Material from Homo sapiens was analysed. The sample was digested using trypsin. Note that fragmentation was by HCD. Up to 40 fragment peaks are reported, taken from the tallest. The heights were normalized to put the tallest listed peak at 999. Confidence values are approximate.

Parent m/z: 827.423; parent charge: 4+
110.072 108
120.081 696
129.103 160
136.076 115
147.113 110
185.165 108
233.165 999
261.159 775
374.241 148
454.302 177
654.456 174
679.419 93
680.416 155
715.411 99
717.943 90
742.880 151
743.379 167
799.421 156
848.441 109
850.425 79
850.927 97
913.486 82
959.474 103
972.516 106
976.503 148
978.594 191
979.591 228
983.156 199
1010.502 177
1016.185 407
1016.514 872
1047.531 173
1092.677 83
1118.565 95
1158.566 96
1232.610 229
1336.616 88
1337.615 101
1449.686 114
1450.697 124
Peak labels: y_1 +K 147.113 | y_3 +IN 374.241 | y_6 +NNI 715.411 | y_8 +DE 959.474 | y_11 +DFD 1336.616 | y_12 +I 1449.686 | y_14++ +HI 850.425 | y_25+++ 983.156 | b_2 +FL 261.159 | b_26+++ 1016.185 | y_1-H2O 129.103 | y_19-NH3++ 1158.566 | a_2 233.165 | H immonium 110.072 | F immonium 120.081 | Y immonium 136.076 | y_14++ isotope 850.927 | b_26+++ isotope 1016.514 | y_11 isotope 1337.615 | y_12 isotope 1450.697
Shortlist:
#1 FLVGTQSLKYDNQIHIIDFDDENNIINK: strong, 90%
Modified residues: none; Elemental formula: C148H228N38O48; Bond coverage: 10 of 27; Precursor neutral mass: 3305.663 Da; Residues whose order the peaks leave open: F1-L2, G4-I14, H15-I16, D18-D20, D21-E22, N23-I25